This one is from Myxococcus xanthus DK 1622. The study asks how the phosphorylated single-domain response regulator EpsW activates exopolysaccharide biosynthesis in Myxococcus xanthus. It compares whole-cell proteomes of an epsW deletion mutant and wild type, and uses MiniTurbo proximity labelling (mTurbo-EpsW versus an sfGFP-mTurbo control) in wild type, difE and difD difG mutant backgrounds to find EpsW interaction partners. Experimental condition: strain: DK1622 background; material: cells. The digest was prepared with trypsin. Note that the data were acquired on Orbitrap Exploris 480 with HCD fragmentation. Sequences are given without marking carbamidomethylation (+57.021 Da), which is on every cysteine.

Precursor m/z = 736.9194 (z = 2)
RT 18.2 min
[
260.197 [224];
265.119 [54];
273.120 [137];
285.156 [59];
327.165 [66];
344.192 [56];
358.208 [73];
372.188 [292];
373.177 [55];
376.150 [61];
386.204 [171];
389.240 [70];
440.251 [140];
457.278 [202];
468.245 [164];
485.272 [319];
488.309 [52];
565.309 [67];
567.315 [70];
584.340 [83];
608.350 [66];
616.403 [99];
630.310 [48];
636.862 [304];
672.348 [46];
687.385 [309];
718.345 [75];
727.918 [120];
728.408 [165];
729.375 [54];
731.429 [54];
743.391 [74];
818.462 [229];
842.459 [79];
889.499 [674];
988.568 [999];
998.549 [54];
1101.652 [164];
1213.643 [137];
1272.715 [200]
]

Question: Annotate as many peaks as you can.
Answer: 988.57 y9, 889.50 y8, 485.27 b5, 687.39 y13++, 636.86 y12++, 372.19 b4, 818.46 y7, 260.20 y2, 457.28 a5, 1272.72 y12, 386.20 int TGNI, 728.41 parent-NH3++, 468.25 b5-NH3, 1101.65 y10, 273.12 int TGN, 1213.64 b12, 727.92 parent-H2O++, 616.40 y5, 584.34 b6, 389.24 y3, 567.32 b6-NH3, 608.35 y11++, 285.16 int GNI, 344.19 a4, 731.43 y6, 488.31 y4

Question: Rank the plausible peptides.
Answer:
1) VTGNIVASDKVELK, probability 99%

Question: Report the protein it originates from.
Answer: Bactofilin BacO (bacO, Q1D3H1), residues 80 to 93.

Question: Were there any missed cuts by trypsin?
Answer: Missed sites: 1, after K10.